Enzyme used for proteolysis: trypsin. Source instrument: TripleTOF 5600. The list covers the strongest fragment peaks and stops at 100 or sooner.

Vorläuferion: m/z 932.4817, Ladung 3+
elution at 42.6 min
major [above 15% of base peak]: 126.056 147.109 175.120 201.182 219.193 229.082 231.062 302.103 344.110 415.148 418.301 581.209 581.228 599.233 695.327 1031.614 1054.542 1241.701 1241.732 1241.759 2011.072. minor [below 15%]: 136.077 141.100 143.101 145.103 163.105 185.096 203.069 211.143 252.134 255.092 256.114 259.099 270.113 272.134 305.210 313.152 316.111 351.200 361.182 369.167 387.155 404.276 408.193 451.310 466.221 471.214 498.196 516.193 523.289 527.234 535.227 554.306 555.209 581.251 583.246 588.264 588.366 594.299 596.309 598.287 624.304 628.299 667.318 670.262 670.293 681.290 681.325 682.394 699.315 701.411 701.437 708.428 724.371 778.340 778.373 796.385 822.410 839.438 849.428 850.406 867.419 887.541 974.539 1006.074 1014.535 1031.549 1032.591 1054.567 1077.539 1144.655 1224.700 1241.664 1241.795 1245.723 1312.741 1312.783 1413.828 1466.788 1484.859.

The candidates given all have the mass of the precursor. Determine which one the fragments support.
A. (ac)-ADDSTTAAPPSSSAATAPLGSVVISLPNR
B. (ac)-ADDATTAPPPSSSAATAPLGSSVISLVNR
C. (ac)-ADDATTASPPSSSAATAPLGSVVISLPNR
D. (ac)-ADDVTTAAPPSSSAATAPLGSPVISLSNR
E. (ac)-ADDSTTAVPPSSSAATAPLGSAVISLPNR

The peptide is (ac)-ADDATTAPPPSSSAATAPLGSSVISLVNR (B).

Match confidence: 99%
Peak assignments: 175.120 -> y1 | 701.437 -> y6 | 887.541 -> y8 | 1144.655 -> y11 | 1241.732 -> y12 | 1312.741 -> y13 | 1413.828 -> y14 | 1484.859 -> y15 | 2011.072 -> y21 | 1054.567 -> y22^2 | 229.082 -> b2 | 344.110 -> b3 | 415.148 -> b4 | 516.193 -> b5 | 272.134 -> y2-NH3 | 1224.700 -> y12-NH3 | 599.233 -> b6-H2O | 670.262 -> b7-H2O | 316.111 -> a3 | 387.155 -> a4